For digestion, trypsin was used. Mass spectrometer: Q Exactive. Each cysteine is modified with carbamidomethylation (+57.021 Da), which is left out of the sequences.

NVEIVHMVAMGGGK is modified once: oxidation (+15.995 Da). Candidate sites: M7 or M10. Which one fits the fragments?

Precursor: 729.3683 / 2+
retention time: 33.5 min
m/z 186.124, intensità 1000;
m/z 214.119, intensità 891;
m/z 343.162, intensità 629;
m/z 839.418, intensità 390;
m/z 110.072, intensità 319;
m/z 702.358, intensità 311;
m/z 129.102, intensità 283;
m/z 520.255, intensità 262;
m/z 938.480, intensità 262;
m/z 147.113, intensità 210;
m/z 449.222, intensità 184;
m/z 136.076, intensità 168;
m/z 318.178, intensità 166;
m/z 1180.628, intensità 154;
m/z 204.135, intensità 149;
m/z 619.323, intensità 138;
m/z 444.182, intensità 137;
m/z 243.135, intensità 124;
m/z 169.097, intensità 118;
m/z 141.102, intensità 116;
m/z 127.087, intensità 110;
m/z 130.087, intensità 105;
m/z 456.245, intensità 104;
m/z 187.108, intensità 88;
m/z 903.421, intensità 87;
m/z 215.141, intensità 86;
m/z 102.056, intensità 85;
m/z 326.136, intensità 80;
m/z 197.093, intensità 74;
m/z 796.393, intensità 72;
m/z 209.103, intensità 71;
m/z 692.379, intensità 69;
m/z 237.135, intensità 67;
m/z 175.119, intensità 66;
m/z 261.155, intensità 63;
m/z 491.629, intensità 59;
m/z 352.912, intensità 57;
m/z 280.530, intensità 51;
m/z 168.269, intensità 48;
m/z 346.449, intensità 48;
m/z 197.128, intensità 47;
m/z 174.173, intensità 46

Localized to M7: NVEIVHM(+15.99)VAMGGGK. Evidence: y6 at 520.255, b7 at 839.418 and b8 at 938.480. Fits M7. Does not fit M10.

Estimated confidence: near certain, 99%
Annotated peaks: immonium E 102.056 | immonium H 110.072 | y1-H2O 129.102 | y1-NH3 130.087 | y1 147.113 | a2 186.124 | y2-NH3 187.108 | b2-NH3 197.093 | y2 204.135 | b2 214.119 | internal-EI-CO 215.141 | internal-VH 237.135 | internal-EI 243.135 | y3 261.155 | y4 318.178 | b3-NH3 326.136 | b3 343.162 | y5 449.222 | b4 456.245 | y6 520.255 | y7 619.323 | b6 692.379 | y8-CH4SO 702.358 | b7 839.418 | y9 903.421 | b8 938.480